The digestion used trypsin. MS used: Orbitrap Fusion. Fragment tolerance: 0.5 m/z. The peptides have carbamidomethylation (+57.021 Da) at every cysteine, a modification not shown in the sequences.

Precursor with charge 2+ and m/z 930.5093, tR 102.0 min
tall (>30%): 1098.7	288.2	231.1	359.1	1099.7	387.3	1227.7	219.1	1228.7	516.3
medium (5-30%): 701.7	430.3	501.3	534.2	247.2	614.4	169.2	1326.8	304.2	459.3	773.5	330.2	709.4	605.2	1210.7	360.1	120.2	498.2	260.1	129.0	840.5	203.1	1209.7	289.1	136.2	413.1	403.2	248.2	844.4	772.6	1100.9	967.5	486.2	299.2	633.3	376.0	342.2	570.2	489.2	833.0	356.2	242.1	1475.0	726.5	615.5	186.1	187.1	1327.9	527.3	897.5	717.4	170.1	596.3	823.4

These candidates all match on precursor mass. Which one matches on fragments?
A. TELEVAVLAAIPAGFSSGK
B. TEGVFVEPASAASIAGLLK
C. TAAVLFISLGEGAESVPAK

B, which is TEGVFVEPASAASIAGLLK. Matched b and y ions by option: 1 for A, 14 for B and 3 for C.

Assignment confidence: 99%
Annotation:
m/z 430.3: y4
m/z 772.6: y8
m/z 1098.7: y12
m/z 1227.7: y13
m/z 1326.8: y14
m/z 231.1: b2
m/z 288.2: b3
m/z 387.3: b4
m/z 534.2: b5
m/z 633.3: b6
m/z 129.0: y1-H2O
m/z 1210.7: y13-NH3
m/z 516.3: b5-H2O
m/z 203.1: a2
m/z 260.1: a3
m/z 359.1: a4
m/z 501.3: y5 or y11++
m/z 614.4: y6 or y13++
m/z 120.2: immonium F
m/z 1099.7: y12 M+1
m/z 1228.7: y13 M+1
m/z 1327.9: y14 M+1